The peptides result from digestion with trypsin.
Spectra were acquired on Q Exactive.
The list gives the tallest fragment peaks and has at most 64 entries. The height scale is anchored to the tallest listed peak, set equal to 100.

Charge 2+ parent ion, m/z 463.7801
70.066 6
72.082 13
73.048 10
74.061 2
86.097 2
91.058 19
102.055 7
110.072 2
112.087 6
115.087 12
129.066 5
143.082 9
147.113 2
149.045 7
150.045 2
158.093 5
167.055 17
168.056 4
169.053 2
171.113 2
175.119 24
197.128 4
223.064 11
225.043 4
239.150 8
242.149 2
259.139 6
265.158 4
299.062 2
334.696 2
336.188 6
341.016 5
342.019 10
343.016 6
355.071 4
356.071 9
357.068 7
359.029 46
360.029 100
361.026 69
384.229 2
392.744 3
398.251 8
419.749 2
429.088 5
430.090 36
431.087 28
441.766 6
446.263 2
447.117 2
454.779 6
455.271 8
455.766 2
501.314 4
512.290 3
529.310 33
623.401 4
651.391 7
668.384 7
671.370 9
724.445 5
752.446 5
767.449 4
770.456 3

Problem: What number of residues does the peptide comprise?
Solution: 9 amino acid residues.

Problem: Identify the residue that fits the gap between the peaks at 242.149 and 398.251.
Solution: They sit 156.102 apart, and that matches arginine (R) (residue mass 156.101).

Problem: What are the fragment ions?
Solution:
y5	529.31
y1	175.12
imm V	72.08
a2	115.09
b2	143.08
prec-NH3 2+	455.27
b4	398.25
b5-H2O 2+	239.15
b7	651.39
y6-NH3	668.38
imm R-NH3	112.09
y2-NH3	259.14
prec-H2O 2+	454.78
imm P	70.07
y1-NH3	158.09
b8	752.45
a8	724.45
y5 2+	265.16
a7	623.40
y7-NH3	767.45
y7 2+	392.74
y7-NH3 2+	384.23
b3	242.15
imm T	74.06
y6-NH3 2+	334.70
y8-NH3 2+	419.75

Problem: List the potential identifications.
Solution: AAVRPGVTR, probability 0.99

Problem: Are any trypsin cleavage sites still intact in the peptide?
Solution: The peptide contains none.

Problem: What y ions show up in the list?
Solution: y1, y5 and y7.

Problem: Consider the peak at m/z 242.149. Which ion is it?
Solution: The signal at m/z 242.149 is annotated b3: the first 3 residues (AAV), charge 1+.